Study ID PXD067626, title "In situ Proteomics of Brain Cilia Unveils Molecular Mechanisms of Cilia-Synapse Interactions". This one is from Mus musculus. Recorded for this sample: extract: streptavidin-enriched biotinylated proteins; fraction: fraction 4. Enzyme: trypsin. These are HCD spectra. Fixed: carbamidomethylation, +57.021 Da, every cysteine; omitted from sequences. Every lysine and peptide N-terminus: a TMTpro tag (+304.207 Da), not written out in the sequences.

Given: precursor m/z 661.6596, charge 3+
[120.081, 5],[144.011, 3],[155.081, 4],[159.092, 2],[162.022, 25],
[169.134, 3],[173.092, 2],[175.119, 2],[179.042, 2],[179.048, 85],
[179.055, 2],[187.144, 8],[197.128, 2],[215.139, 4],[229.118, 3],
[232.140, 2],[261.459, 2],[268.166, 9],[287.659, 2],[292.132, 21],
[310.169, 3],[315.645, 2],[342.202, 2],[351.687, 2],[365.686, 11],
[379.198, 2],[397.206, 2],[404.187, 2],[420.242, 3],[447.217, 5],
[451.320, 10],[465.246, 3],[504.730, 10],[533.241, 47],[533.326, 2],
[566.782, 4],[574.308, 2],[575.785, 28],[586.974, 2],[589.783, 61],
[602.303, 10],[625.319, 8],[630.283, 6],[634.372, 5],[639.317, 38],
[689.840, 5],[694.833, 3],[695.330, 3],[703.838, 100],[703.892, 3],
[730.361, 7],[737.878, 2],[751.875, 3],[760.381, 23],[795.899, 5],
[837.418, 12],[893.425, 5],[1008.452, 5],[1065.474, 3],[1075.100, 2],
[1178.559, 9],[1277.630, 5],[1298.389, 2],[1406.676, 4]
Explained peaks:
int. AT-H2O	155.081
int. AT	173.092
y1	179.048
int. TI-CO	187.144
int. TI-H2O	197.128
int. TI	215.139
int. VE	229.118
y2	292.132
int. LVE	342.202
b3 2+	365.686
b4 2+	447.217
b1	465.246
b5 2+	504.730
b6 2+	533.241
a2	574.308
b7 2+	589.783
b2	602.303
b8 2+	639.317
b9-H2O 2+	694.833
b9-NH3 2+	695.330
b9 2+	703.838
b3	730.361
b10 2+	760.381
b11 2+	795.899
b12-H2O 2+	837.418
b4	893.425
b5	1008.452
b6	1065.474
b7	1178.559
b8	1277.630
b9	1406.676
Candidate: CHQYDGLVELATIC 99%
Calculated monoisotopic mass: 1981.9562 Da | Precursor error: +0.4 ppm | Bonds covered: 13 of 13 | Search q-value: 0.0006 | Protein match: Sarcoplasmic/endoplasmic reticulum calcium ATPase 2 (Atp2a2, O55143) | Protein's organism: Mus musculus | Measured neutral mass: 1981.957 Da | Termini: one end was not made by the enzyme